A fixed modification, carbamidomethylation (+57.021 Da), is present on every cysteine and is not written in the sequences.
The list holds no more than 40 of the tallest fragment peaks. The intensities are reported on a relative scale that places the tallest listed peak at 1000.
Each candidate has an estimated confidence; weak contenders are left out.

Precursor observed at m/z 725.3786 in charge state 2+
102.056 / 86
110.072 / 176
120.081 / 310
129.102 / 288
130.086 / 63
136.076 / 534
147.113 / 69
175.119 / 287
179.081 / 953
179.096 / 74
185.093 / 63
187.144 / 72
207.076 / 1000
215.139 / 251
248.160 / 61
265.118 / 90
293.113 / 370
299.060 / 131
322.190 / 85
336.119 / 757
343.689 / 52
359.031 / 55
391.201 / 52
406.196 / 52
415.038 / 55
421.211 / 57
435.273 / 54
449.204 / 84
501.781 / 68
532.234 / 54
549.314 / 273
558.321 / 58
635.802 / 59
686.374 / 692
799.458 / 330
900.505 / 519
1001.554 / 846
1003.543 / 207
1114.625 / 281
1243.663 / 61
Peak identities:
175.119: y1 +R
322.190: y2 +F
435.273: y3 +L
549.314: y4 +N
686.374: y5 +H
343.689: y5++
799.458: y6 +I
900.505: y7 +T
1001.554: y8 +T
207.076: b1 +(+43.01)-Y
336.119: b2 +E
449.204: b3 +I
179.081: a1
421.211: a3
187.144: internal IT-CO
215.139: internal IT
102.056: imm. E
110.072: imm. H
120.081: imm. F
136.076: imm. Y
Top candidate: (+43.01)-YEITTIHNLFR (confidence 99%)
Formula: C66H100N18O19; Theoretical neutral mass: 1448.7412 Da; Matched intensity: 77%; Source protein: Heparin cofactor 2 (SERPIND1, P05546); Residues: 193-203; Species: Homo sapiens; Observed mass: 1448.743 Da; Order not fixed by the main ion series: none

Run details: The material is from Homo sapiens. Experimental condition: material: lung tissue; clinical group: adjacent non-tumor lung; method: label-free LC-MS/MS, Q Exactive, basic reversed-phase fractionation; fraction: bRPLC fraction 11. Digestion: trypsin. The fragments were produced by HCD.